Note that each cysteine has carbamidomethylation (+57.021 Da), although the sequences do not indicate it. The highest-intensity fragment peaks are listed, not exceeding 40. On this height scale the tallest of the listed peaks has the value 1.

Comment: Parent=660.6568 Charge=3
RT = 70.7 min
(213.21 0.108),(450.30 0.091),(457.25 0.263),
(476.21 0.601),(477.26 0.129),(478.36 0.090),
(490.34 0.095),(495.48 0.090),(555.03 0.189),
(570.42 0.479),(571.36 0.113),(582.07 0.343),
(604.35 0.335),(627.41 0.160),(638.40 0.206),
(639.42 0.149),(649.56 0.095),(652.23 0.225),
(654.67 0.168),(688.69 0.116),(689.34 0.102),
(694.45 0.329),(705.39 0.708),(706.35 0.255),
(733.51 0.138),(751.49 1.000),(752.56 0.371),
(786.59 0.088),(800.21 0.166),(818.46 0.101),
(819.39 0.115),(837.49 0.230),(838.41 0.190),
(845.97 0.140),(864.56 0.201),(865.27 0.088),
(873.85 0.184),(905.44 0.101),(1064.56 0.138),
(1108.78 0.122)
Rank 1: DLMKDSFPEVLTQWDR
Estimated probability: 90%
Calculated mass: 1978.9459 Da; Precursor error: +1.4 ppm; Cleavages seen: 6 of 15; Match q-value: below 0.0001; Measured neutral mass: 1978.949 Da; Order not fixed by the main ion series: D1-F7, P8-V10, D15-R16
Interpreted peaks:
y3: 476.21
y4: 604.35
y5: 705.39
y6: 818.46
b7: 837.49
b10(2+): 582.07
b11(2+): 638.40
b14(2+): 845.97
b7-18: 819.39
precursor-18(3+): 654.67
y3 iso1: 477.26
y5 iso1: 706.35

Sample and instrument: The sample was sourced from Cutibacterium granulosum DSM 20700. Cleavage enzyme: trypsin. Setup: Orbitrap Fusion Lumos, CID. Expect fragment mass errors of up to 0.5 m/z.